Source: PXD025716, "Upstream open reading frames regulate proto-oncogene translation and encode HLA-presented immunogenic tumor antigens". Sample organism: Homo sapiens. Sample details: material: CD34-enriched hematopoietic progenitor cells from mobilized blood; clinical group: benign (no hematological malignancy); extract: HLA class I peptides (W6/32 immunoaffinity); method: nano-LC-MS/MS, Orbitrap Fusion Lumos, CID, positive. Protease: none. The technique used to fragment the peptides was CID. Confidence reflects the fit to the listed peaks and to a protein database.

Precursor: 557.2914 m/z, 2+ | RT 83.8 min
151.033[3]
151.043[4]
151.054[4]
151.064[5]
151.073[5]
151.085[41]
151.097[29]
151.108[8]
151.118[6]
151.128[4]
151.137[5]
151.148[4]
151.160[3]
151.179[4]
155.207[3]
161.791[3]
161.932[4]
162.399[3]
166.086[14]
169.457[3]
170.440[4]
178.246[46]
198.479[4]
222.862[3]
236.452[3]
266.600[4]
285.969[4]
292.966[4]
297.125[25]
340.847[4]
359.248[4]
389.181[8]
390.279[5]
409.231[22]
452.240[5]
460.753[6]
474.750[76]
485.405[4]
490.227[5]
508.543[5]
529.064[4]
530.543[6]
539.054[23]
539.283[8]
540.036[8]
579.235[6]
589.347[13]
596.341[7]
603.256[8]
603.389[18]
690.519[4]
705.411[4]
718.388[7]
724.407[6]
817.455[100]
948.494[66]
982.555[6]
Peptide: RTALFEVMF
Confidence in the match: very high
Competing matches: -
Modified residues: none
Precursor error: -0.5 ppm
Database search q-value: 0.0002
From protein: Serine/threonine-protein phosphatase 4 regulatory subunit 3A (PPP4R3A, Q6IN85)
Neutral mass: 1112.568 Da
Order not shown by the fragments: R1-F5
Peak labels: 166.086 [y1] | 297.125 [y2] | 409.231 [b7++] | 474.750 [b8++] | 589.347 [b5] | 718.388 [b6] | 817.455 [b7] | 948.494 [b8]